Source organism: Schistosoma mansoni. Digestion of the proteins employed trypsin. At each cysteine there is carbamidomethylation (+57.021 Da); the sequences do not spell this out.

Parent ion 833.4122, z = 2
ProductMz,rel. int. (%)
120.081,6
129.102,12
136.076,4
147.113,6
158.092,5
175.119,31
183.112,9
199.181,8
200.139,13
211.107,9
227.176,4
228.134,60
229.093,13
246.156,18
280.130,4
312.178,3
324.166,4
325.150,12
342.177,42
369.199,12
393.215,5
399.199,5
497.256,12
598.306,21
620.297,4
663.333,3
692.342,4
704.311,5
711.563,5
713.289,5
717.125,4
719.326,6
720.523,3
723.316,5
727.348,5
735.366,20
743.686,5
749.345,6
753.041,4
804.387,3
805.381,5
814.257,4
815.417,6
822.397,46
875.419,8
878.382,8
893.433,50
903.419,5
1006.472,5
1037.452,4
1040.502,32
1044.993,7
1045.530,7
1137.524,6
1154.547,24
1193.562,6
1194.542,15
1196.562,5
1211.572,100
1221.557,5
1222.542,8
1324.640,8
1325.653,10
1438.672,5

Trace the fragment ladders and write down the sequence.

Since the precursor at m/z 833.4122 has charge 2+, its neutral mass is 1664.810 Da.

For the y series, read from the C-terminus and start from water plus a proton (19.018):
y1 175.119: +156.101 = R
y2 312.178: +137.059 = H
y3 369.199: +57.021 = G
y4 497.256: +128.057 = Q
y5 598.306: +101.050 = T
y6 735.366: +137.060 = H
y7 822.397: +87.031 = S
y8 893.433: +71.036 = A
y9 1040.502: +147.069 = F
y10 1154.547: +114.045 = N
y11 1211.572: +57.025 = G
y12 1324.640: +113.068 = L/I
From the final y ion to the whole peptide (MH+): 341.18 = an open gap

From a start of one proton (1.007), the b ions read from the N-terminal end:
b2 228.134: +227.127 = tentatively A + R, or L/I + N, or Q + V, order unknown
b3 342.177: +114.043 = N

Reading, N- to C-terminus: (227.127 Da)NLGNFASHTQGHR (unresolved stretches are given as masses). Read L as L or I.

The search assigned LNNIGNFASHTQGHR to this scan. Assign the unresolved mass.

- LN: calculated 227.127, observed 227.127
Whole peptide: calculated 1664.813 Da, measured 1664.810.

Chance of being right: 99%
Explained peaks:
* 120.081 = immonium F
* 158.092 = y1-NH3
* 175.119 = y1
* 200.139 = a2
* 211.107 = b2-NH3
* 228.134 = b2
* 229.093 = internal NN
* 312.178 = y2
* 324.166 = b3-H2O
* 325.150 = b3-NH3
* 342.177 = b3
* 369.199 = y3
* 399.199 = internal NNIG
* 497.256 = y4
* 598.306 = y5
* 735.366 = y6
* 804.387 = y7-H2O
* 822.397 = y7
* 875.419 = y8-H2O
* 893.433 = y8
* 1040.502 = y9
* 1137.524 = y10-NH3
* 1154.547 = y10
* 1193.562 = y11-H2O
* 1194.542 = y11-NH3
* 1211.572 = y11
* 1324.640 = y12
* 1325.653 = y12 iso1